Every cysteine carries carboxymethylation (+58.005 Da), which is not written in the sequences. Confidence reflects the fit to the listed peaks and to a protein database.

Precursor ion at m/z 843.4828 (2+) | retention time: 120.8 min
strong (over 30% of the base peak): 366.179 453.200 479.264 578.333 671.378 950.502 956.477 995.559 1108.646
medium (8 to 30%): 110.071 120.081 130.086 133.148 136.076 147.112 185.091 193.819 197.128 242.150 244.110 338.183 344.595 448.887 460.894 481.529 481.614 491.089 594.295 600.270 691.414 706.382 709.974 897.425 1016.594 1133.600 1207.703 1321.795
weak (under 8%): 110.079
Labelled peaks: 147.112: y(1); 671.378: y(6); 995.559: y(9); 1108.646: y(10); 1207.703: y(11); 366.179: b(3); 479.264: b(4); 578.333: b(5); 691.414: b(6); 130.086: y(1)-NH3; 338.183: a(3); 197.128: internal PV; 110.071: Imm-H
Sequence: [Formyl]-ISHLVLPVQPENALK (0.25); or IS[Formyl]HLVLPVQPENALK (0.10); or none of these (0.65)
The peaks do not settle the modification site.

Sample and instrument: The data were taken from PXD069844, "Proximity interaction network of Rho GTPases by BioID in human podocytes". Source species: Homo sapiens. Experimental condition: material: immortalized podocytes, streptavidin pulldown; treatment: BioID bait Rac1; genotype: nucleotide-free mutant. The protease here was trypsin. Note that the instrument was Orbitrap Fusion.